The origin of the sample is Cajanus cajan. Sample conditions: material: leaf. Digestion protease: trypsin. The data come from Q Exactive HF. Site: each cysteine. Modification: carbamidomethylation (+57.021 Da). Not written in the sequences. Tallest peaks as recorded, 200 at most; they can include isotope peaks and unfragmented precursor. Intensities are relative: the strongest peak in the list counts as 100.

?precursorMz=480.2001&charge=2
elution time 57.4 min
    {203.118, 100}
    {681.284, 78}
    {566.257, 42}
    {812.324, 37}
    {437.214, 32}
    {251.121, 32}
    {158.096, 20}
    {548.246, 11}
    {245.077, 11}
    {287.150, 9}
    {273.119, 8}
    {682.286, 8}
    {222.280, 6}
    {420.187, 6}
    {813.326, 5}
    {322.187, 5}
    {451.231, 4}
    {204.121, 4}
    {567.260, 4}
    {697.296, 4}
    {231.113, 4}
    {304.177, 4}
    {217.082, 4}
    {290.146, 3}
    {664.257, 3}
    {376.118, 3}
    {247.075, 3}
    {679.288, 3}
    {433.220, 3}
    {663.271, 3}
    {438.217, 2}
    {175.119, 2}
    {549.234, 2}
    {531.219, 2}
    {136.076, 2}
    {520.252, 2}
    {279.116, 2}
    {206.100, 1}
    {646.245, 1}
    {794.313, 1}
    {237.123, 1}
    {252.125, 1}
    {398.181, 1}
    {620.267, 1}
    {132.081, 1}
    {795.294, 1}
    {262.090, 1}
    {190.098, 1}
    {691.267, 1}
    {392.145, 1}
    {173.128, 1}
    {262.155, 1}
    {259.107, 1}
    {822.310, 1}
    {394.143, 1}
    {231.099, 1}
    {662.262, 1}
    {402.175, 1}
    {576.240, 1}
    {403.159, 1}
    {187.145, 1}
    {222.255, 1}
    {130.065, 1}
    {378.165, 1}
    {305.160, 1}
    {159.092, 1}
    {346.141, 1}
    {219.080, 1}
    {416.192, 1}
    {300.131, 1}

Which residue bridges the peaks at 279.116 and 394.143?
The residue matching the gap of 115.027 is aspartate (D), residue mass 115.027.

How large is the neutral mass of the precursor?
958.386 Da; that is (m/z − 1.00728) times 2.

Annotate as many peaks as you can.
| m/z | ion |
|---|---|
| 681.284 | y5 |
| 566.257 | y4 |
| 812.324 | y6 |
| 437.214 | y3 |
| 251.121 | a2 |
| 548.246 | y4-H2O |
| 245.077 | int(DE) |
| 273.119 | y2-NH3 |
| 682.286 | y5 isotope |
| 420.187 | y3-NH3 |
| 813.326 | y6 isotope |
| 567.260 | y4 isotope |
| 304.177 | int(FR) |
| 217.082 | int(DE-CO) |
| 290.146 | y2 |
| 664.257 | y5-NH3 |
| 376.118 | int(MDE) |
| 247.075 | int(MD) |
| 433.220 | int(EFR) |
| 663.271 | y5-H2O |
| 438.217 | y3 isotope |
| 549.234 | y4-NH3 |
| 279.116 | b2 |
| 794.313 | y6-H2O |
| 252.125 | a2 isotope |
| 795.294 | y6-NH3 |
| 392.145 | int(DEF) |
| 394.143 | b3 |
| 219.080 | int(MD-CO) |

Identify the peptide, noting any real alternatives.
FMDEFRD 0.99

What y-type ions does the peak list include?
y2, y3, y4, y5 and y6.